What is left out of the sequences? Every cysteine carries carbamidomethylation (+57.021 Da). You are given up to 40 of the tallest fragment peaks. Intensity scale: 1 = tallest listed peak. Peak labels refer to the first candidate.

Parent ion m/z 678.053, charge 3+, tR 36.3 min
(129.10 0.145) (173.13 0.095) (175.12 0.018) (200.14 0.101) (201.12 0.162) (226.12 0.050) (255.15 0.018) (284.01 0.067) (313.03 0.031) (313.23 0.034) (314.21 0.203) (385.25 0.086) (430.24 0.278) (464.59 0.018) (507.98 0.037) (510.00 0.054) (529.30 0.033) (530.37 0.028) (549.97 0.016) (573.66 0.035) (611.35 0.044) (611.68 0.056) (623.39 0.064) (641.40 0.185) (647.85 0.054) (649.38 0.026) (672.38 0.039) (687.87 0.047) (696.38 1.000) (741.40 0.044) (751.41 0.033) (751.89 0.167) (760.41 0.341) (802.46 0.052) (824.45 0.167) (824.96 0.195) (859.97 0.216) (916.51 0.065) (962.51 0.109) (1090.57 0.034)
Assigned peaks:
- 173.13: a2+
- 175.12: y1+
- 200.14: internal AK
- 201.12: b2+
- 226.12: internal QP
- 255.15: y2-NH3+
- 313.23: internal LAK
- 314.21: b3+
- 385.25: b4+
- 430.24: y4+
- 611.35: y18+++
- 611.68: y18+++ isotope
- 623.39: b6-H2O+
- 641.40: b6+
- 647.85: y13++
- 672.38: p-NH3+++
- 687.87: y14-NH3++
- 696.38: y14++
- 751.89: y15-NH3++
- 760.41: y15++
- 824.45: y16++
- 824.96: y16++ isotope
- 859.97: y17++
- 916.51: y18++
Match: SLLAKQPPTAAGRPVDASPR
Probability: 90%
Calculated mass: 2031.1225 Da | Bonds covered: 8 of 19 | Organism: Homo sapiens | Neutral mass: 2031.137 Da | Stretches of unproven order: S1-L2, P8-D16, A17-P19

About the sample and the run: Sample organism: Homo sapiens. Note that fragmentation was by HCD.